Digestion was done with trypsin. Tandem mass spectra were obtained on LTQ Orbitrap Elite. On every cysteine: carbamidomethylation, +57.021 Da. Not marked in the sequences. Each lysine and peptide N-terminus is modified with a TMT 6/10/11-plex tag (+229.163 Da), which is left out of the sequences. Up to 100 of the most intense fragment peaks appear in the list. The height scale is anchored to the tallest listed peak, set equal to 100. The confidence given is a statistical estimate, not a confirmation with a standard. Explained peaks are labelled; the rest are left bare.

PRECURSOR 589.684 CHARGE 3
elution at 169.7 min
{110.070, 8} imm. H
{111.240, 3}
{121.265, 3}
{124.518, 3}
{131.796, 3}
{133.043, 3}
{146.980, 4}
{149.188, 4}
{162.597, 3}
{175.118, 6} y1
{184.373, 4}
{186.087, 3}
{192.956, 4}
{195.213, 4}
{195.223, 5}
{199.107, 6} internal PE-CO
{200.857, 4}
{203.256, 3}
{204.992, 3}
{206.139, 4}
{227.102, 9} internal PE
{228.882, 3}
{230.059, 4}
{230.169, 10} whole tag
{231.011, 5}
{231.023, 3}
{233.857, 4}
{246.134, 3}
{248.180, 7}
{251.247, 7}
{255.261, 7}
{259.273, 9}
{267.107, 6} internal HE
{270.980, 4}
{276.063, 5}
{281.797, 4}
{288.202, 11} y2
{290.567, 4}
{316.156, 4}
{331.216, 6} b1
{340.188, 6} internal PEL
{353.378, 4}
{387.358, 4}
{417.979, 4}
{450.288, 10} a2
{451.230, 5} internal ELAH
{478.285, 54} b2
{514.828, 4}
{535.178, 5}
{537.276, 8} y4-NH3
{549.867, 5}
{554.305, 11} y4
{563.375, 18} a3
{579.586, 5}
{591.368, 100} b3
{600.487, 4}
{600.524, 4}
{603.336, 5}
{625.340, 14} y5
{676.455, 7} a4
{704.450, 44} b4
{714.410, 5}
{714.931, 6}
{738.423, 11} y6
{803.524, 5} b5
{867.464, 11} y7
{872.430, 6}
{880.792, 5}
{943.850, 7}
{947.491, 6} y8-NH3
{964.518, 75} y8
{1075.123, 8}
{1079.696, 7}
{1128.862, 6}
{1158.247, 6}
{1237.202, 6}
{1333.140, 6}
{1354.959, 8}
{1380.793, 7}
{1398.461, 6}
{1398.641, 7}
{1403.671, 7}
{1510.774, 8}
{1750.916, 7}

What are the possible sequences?
TFLIVPELAHELR
Confidence: almost certain, 99%